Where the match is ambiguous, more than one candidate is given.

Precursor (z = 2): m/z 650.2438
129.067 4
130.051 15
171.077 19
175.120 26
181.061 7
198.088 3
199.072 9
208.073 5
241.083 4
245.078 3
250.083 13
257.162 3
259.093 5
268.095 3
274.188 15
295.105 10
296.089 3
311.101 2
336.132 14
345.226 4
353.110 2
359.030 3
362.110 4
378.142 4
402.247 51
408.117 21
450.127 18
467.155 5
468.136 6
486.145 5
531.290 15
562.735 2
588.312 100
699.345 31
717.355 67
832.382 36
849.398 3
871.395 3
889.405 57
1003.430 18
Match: (ac)-SS(ph)NGDEGEGAVR
Conf.: favoured
Alternative assignments: (ac)-S(ph)SNGDEGEGAVR, outside chance
Protein match: K Homology domain-containing protein (A0A913Y9Q2) | Taxon: Exaiptasia diaphana | Neutral mass: 1298.473 Da
Ions assigned (top candidate): int. GA at 129.067; b1 at 130.051; y1 at 175.120; b2-H3PO4 at 199.072; int. DE at 245.078; y2-NH3 at 257.162; y2 at 274.188; y3 at 345.226; y4 at 402.247; y5 at 531.290; y6 at 588.312; y7-H2O at 699.345; y7 at 717.355; y8 at 832.382; y9-H2O at 871.395; y9 at 889.405

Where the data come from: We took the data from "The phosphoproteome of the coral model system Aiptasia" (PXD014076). The sample material stems from Exaiptasia diaphana. Experimental condition: material: whole anemones; extract: TiO2 phosphopeptide enrichment after high pH fractionation. Proteins were cut into peptides with trypsin. Processing: isotope clusters collapsed and converted to charge 1; other peaks left as measured.